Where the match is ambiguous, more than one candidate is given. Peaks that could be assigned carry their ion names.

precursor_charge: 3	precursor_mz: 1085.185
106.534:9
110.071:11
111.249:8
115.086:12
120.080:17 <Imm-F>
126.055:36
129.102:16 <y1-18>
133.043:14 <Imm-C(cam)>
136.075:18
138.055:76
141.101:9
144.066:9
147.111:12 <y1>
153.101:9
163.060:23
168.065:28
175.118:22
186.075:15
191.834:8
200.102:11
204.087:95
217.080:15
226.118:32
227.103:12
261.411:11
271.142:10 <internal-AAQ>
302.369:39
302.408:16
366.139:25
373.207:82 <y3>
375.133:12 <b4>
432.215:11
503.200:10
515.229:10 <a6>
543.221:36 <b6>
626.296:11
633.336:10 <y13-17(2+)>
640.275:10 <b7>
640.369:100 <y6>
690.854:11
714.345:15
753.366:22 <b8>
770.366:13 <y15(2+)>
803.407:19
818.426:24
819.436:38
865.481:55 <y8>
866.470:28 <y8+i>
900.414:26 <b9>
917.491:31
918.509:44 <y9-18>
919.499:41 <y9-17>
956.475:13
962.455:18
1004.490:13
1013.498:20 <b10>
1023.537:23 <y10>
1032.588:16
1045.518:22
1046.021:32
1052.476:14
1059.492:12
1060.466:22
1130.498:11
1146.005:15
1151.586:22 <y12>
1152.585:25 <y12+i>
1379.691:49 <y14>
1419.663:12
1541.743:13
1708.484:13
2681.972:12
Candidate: AMGDPAPIFLSDGTAAAQC[Carbamidomethyl]PMGASAPQPGLPEK
Estimated confidence: strong
Could also be: -
Modifications: carbamidomethylation on C19; Calculated monoisotopic mass: 3252.5254 Da; Matched intensity: 42%; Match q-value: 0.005; Protein match: Rho GTPase-activating protein 32 (Arhgap32, Q811P8); Protein positions: 1357-1389; Protein's organism: Mus musculus; Residues whose order the peaks leave open: A1-D4, P5-A6, S11-Q18, P20-M21, G22-A23, S24-A25, P26-Q27, P28-L30, P31-E32

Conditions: Species in the dataset: Mus musculus and Rattus norvegicus. Recorded for this sample: material: brain membrane fraction; treatment: none (input membranes); method: Q Exactive HF-X, HCD top25. The peptides come from proteins digested with trypsin. Fragmentation type: HCD.